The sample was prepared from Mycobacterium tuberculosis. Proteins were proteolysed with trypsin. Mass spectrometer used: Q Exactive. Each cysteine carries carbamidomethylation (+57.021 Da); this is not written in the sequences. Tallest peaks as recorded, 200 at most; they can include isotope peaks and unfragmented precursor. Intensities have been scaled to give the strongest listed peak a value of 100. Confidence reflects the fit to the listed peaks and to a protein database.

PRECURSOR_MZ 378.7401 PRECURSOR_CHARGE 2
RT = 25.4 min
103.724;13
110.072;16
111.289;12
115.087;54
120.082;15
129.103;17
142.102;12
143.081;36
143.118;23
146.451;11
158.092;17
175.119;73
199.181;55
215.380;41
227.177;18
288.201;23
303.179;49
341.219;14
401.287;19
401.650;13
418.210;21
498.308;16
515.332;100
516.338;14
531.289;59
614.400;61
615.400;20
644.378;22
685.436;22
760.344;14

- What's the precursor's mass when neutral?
  755.466 Da, i.e. (m/z − 1.00728) × 2.

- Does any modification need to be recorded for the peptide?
  No, none.

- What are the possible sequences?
  AAVNLLR (prob. 0.99)

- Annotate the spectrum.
  m/z 175.119: y1
m/z 288.201: y2
m/z 401.287: y3
m/z 515.332: y4
m/z 614.400: y5
m/z 685.436: y6
m/z 143.081: b2
m/z 158.092: y1-NH3
m/z 498.308: y4-NH3
m/z 115.087: a2
m/z 199.181: internal LL-CO
m/z 227.177: internal LL
m/z 341.219: internal NLL
m/z 516.338: y4 isotope
m/z 615.400: y5 isotope

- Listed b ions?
  b2.

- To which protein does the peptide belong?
  Beta-hexosaminidase LpqI (lpqI, L7N6B0), residues 288 to 294.